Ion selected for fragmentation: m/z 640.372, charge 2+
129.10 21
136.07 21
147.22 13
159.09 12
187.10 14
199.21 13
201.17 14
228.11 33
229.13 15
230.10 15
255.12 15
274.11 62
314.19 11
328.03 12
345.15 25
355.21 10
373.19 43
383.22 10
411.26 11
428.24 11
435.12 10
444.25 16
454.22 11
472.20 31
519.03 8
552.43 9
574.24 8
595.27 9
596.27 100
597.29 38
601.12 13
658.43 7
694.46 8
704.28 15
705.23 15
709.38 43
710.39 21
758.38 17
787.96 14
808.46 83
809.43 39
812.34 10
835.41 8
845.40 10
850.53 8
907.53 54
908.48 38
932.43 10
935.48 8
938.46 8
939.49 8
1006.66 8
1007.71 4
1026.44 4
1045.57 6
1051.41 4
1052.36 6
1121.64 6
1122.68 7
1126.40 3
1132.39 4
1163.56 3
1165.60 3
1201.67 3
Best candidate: SADVVVIPAGVPR 99%
Modified residues: none
Molecular formula: C57H98N16O17
Explained intensity: 62%
Backbone bonds with an ion: 7 of 12
Species: Xenopus laevis
Precursor neutral mass: 1278.729 Da
Matched peaks:
- 159.09: b2
- 255.12: y2-17
- 274.11: b3
- 345.15: a4
- 355.21: b4-18 or y7(2+)
- 373.19: b4
- 411.26: y4-17
- 428.24: y4
- 444.25: a5
- 454.22: b5-18
- 472.20: b5
- 552.43: y11-18(2+)
- 596.27: y6
- 597.29: y6 iso1
- 709.38: y7
- 710.39: y7 iso1
- 808.46: y8
- 809.43: y8 iso1
- 835.41: b9-17
- 907.53: y9
- 908.48: y9 iso1
- 1006.66: y10
- 1007.71: y10 iso1
- 1121.64: y11

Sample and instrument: Derived from Xenopus laevis. Experimental condition: material: egg extract; extract: biotinylated H3.3 N-terminal tail peptide pull-down, streptavidin beads. Digestion: trypsin. Precursors were fragmented using HCD; instrument: Orbitrap Fusion. The fragment scans are low resolution (about ±0.5 m/z).